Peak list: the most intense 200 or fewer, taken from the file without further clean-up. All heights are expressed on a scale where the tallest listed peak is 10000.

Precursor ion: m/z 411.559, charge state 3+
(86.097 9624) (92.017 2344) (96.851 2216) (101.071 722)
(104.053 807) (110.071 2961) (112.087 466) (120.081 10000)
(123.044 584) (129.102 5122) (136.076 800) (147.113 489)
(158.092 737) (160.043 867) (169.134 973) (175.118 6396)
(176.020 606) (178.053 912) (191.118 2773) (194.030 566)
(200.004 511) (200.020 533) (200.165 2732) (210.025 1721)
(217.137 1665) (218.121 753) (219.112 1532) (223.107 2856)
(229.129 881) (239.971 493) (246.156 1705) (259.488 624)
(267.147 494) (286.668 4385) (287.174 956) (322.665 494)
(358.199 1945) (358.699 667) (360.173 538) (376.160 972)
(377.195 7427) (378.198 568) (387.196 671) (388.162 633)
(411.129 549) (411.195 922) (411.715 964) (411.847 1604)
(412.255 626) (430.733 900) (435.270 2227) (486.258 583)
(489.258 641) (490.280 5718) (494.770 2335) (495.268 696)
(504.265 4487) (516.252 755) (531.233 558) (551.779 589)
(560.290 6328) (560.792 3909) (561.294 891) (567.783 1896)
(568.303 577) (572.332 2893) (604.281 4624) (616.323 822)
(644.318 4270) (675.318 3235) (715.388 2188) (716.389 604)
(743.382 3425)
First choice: LMRDQVIMAR [high]
Theoretical neutral mass: 1231.6529 Da; Explained intensity: 48%; Bond coverage: 8 of 9; Precursor neutral mass: 1231.655 Da
Identified fragments: 86.097 (imm. L/I) | 101.071 (imm. Q) | 104.053 (imm. M) | 112.087 (imm. R-NH3) | 158.092 (y1-NH3) | 175.118 (y1) | 217.137 (a2) | 229.129 (y2-NH3) | 246.156 (y2) | 286.668 (y5-NH3 2+) | 322.665 (b5 2+) | 360.173 (y3-NH3) | 377.195 (y3) | 378.198 (y3 M+1) | 486.258 (y8-NH3 2+) | 490.280 (y4) | 494.770 (y8 2+) | 495.268 (y8 2+ M+1) | 516.252 (b4) | 531.233 (int MRDQ) | 551.779 (y9-NH3 2+) | 560.290 (y9 2+) | 560.792 (y9 2+ M+1) | 561.294 (y9 2+ M+2) | 616.323 (a5) | 644.318 (b5) | 715.388 (a6) | 716.389 (a6 M+1) | 743.382 (b6)

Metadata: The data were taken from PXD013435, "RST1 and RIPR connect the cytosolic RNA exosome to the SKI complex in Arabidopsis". Organism of origin: Arabidopsis thaliana. The sample: strain: Col-0; material: flower buds. Enzymatic digestion was performed using trypsin. MS/MS acquired on Q Exactive.